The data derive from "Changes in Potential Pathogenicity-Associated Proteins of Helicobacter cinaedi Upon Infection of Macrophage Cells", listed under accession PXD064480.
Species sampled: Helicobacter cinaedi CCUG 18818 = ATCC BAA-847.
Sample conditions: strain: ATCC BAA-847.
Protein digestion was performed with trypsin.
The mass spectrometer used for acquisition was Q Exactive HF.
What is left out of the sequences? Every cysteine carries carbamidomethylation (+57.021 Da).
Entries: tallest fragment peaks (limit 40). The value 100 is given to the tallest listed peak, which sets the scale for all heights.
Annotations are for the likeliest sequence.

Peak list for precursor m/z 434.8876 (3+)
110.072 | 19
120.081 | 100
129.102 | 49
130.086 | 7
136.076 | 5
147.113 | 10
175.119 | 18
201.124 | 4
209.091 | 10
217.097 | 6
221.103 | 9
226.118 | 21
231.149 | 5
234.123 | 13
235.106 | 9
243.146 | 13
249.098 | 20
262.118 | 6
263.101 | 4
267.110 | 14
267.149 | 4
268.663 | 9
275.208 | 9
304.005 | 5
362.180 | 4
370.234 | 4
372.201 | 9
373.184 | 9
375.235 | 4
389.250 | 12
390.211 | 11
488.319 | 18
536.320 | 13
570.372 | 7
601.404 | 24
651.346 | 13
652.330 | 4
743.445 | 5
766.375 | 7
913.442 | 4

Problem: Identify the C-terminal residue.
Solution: Lysine, symbol K.

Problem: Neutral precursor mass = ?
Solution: 1301.641 Da, found by subtracting 1.00728 from the m/z and multiplying the difference by 3.

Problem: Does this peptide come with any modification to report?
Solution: Yes, namely deamidation on N6.

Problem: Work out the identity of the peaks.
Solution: 147.113 (y1) | 275.208 (y2) | 389.250 (y3) | 536.320 (y4) | 268.663 (y4^2) | 651.346 (y5) | 766.375 (y6) | 913.442 (y7) | 243.146 (b2) | 390.211 (b3) | 129.102 (y1-H2O) | 130.086 (y1-NH3) | 226.118 (b2-NH3) | 372.201 (b3-H2O) | 373.184 (b3-NH3) | 234.123 (internal NF-CO) | 235.106 (internal FD-CO) | 262.118 (internal NF) | 263.101 (internal FD) | 120.081 (imm. F)

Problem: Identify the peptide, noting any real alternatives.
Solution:
1. KNFFDN(+0.98)FNKK (prob. 99%)

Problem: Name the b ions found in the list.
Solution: b2 and b3.

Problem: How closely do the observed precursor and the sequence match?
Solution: The error is +0.4 ppm relative to the theoretical m/z of 434.8874.